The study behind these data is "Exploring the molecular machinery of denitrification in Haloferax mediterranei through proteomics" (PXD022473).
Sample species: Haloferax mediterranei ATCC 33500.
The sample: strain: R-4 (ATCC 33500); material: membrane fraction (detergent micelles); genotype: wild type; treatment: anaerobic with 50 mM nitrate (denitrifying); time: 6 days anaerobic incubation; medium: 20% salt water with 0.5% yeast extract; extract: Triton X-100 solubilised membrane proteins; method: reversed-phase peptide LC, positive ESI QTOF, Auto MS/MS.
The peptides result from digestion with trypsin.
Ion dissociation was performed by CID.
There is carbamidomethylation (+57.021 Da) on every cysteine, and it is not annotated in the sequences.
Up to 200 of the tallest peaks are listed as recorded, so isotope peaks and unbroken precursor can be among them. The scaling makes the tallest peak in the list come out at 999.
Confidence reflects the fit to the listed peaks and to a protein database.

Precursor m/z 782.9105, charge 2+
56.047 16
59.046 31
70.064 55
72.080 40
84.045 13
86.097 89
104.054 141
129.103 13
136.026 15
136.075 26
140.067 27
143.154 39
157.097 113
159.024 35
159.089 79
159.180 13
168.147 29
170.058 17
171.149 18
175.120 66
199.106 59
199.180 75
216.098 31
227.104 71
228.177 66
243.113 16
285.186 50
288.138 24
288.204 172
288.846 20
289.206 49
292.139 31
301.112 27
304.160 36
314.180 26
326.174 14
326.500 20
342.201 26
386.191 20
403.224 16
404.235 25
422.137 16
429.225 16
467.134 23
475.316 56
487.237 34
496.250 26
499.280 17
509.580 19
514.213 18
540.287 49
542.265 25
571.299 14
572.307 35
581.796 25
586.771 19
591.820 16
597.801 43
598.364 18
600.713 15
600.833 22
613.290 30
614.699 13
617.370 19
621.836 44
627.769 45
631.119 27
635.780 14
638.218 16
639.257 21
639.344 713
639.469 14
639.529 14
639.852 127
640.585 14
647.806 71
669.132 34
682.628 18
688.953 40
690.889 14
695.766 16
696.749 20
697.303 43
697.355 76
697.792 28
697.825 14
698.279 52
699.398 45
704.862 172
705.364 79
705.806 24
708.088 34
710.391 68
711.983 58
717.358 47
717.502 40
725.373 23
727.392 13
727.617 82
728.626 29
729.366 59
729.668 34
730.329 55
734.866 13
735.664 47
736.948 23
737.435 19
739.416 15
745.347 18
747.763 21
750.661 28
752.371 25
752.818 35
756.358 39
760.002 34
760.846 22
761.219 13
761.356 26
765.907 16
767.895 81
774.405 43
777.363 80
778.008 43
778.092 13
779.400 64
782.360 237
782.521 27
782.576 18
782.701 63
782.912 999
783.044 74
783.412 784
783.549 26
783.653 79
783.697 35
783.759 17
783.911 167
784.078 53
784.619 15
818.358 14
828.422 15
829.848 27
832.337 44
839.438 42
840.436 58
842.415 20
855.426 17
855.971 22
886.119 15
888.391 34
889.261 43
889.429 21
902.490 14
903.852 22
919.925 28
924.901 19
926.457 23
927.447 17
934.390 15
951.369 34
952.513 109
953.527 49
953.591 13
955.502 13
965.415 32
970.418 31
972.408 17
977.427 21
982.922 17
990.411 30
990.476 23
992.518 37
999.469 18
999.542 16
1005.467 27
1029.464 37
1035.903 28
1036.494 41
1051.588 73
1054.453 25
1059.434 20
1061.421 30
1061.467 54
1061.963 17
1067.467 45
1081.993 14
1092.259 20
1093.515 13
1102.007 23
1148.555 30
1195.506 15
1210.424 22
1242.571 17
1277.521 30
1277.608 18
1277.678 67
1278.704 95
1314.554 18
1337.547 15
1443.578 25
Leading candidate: GVMPEVIEAVHDLR (prob. 0.95)
Mods: none
Formula: C68H113N19O21S
Calculated mass: 1563.8079 Da
Share of listed intensity explained: 42%
Bond coverage: 11 of 13
Protein's organism: Haloferax mediterranei
Order not fixed by the main ion series: G1-V2, P4-E5
Assigned peaks: [(70.064, "imm. P"), (72.080, "imm. V"), (84.045, "imm. E-H2O"), (86.097, "imm. L/I"), (104.054, "imm. M"), (129.103, "a2"), (157.097, "b2"), (175.120, "y1"), (288.138, "b3"), (288.204, "y2"), (289.206, "y2 isotope"), (342.201, "EVI internal"), (403.224, "y3"), (540.287, "y4"), (581.796, "b11++"), (613.290, "b6"), (639.344, "y11++"), (704.862, "y12++"), (705.364, "y12++ isotope"), (710.391, "y6"), (774.405, "precursor-NH3++"), (782.912, "precursor++"), (783.412, "precursor++ isotope"), (839.438, "y7"), (855.426, "b8"), (926.457, "b9"), (952.513, "y8"), (1051.588, "y9"), (1277.608, "b12"), (1277.678, "y11")]